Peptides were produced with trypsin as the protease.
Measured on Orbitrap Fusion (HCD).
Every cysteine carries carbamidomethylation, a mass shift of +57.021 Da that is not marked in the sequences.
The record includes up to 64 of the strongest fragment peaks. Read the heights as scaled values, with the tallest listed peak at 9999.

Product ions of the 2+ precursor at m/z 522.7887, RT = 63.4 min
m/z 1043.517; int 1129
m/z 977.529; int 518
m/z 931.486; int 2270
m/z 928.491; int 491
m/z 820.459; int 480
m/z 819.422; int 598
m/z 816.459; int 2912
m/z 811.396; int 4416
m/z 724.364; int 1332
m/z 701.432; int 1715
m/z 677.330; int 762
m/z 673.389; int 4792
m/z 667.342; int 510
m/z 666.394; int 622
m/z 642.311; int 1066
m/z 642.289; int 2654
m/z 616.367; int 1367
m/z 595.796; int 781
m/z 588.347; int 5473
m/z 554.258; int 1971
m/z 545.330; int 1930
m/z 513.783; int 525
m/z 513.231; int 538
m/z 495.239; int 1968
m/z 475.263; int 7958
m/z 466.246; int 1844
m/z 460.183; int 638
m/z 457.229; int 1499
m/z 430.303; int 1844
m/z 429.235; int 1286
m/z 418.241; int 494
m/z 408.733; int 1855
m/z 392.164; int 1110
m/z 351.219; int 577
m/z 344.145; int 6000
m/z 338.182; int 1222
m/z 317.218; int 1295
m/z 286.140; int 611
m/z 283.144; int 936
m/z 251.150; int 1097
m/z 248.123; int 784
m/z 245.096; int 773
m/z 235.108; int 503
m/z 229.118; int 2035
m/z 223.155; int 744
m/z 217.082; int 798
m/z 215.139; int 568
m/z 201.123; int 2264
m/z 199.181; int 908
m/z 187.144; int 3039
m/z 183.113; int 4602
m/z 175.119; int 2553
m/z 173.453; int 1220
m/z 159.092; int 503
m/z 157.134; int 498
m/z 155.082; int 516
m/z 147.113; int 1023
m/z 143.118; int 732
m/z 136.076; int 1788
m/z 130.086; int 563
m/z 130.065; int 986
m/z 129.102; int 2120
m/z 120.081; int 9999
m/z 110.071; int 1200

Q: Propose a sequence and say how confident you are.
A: LDDLIGKDR
Probability correct: 99%

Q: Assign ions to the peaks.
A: 475.26 [y4] | 344.15 [b3] | 588.35 [y5] | 816.46 [y7] | 175.12 [y1] | 931.49 [y8] | 201.12 [a2] | 229.12 [b2] | 408.73 [y7²⁺] | 466.25 [y8²⁺] | 701.43 [y6] | 457.23 [b4] | 429.24 [a4] | 351.22 [y6²⁺] | 513.78 [precursor-H2O²⁺] | 418.24 [y3]

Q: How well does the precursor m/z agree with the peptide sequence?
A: The error is +1.6 ppm relative to the theoretical m/z of 522.7878.